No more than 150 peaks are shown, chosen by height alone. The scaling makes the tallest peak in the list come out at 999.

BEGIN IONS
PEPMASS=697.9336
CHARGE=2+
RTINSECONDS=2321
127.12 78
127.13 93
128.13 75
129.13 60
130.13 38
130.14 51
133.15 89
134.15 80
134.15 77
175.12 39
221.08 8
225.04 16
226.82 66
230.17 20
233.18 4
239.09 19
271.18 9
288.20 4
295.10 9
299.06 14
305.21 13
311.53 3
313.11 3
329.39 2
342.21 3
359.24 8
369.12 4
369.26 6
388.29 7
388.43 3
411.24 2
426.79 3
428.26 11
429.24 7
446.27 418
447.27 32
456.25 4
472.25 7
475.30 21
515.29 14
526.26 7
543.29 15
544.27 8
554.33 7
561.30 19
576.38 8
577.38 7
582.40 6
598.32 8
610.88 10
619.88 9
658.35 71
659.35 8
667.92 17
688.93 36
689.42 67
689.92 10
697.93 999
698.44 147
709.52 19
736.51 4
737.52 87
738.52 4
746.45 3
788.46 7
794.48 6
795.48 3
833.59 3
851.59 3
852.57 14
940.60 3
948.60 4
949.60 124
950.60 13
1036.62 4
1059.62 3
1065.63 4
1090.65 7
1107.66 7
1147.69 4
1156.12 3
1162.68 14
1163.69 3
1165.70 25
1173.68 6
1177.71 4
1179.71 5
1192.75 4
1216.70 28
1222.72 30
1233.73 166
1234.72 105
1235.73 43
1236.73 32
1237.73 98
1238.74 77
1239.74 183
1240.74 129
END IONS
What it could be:
#1 (tmtpro)-K(tmtpro)PN(deam)SALR, probability 99%
Formula: C49[13C]14H109N13[15N]4O17; Calculated mass: 1393.8538 Da; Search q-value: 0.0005; Protein: Small ribosomal subunit protein uS12 (rpsL, Q6MJ11); Protein positions: 44-50; Species: Bdellovibrio bacteriovorus; Observed mass: 1393.853 Da; Residues the ladder does not order: none
Explained peaks: y1 175.12; y2 288.20; y3 359.24; y4 446.27; y5 561.30; y6 658.35; b1 737.52; b3 949.60; b4 1036.62; b5 1107.66; b5(2+) 554.33; b6(2+) 610.88; y2-NH3 271.18; y3-NH3 342.21; y4-H2O 428.26; y4-NH3 429.24; y5-H2O 543.29; y5-NH3 544.27; a1 709.52; prec-H2O(2+) 688.93; prec-NH3(2+) 689.42; prec(2+) 697.93; tag ion 305.21; reporter 127.12; reporter 127.13; reporter 128.13; reporter 129.13; reporter 130.13; reporter 130.14; reporter 133.15; reporter 134.15; reporter 134.15; y4+i 447.27; y6+i 659.35; prec-NH3(2+)+i 689.92; prec(2+)+i 698.44; b1+i 738.52; b3+i 950.60

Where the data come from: Digestion protease: trypsin. MS/MS acquired on Orbitrap Fusion Lumos.